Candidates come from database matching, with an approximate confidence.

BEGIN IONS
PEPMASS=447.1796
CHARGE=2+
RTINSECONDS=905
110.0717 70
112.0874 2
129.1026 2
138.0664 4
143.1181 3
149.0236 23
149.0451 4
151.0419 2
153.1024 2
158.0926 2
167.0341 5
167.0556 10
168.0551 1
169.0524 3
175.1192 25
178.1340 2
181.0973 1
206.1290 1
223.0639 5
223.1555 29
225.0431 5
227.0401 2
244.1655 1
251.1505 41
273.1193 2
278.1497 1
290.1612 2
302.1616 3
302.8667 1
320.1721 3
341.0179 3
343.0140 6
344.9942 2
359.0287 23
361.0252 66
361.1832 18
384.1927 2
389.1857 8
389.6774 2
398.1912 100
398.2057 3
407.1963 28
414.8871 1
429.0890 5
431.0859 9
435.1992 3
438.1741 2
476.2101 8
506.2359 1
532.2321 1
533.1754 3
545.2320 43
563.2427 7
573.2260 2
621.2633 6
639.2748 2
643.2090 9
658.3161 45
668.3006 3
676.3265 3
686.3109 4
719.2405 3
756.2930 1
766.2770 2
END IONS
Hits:
1. HLS(ph)DADR, 0.99
Modifications: phosphorylation on S3
From protein: Rho guanine nucleotide exchange factor TIAM2 (TIAM2, Q8IVF5)
Residues: 1093-1099
Species: Homo sapiens
Observed mass: 892.345 Da
Fragment matches:
ion	m/z
imm. H	110.07
imm. R-NH3	112.09
y(1)-NH3	158.09
y(1)	175.12
a(2)	223.16
b(2)	251.15
y(2)-NH3	273.12
b(3)-H3PO4	320.17
y(3)	361.18
prec-H3PO4++	398.19
b(4)-H3PO4	435.20
prec-H2O++	438.17
y(4)	476.21
b(5)-H3PO4	506.24
b(4)	533.18
y(5)-H3PO4	545.23
b(6)-H3PO4	621.26
y(5)	643.21
y(6)-H3PO4	658.32
b(6)	719.24
y(6)	756.29

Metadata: The specimen is from Homo sapiens. Sample conditions: material: brain tissue, entorhinal cortex; clinical group: Alzheimer's disease (Braak stage III-IV); extract: Fe(III)-IMAC phosphopeptide enrichment. Enzyme: trypsin. Mass spectrometer Q Exactive HF, fragmentation HCD.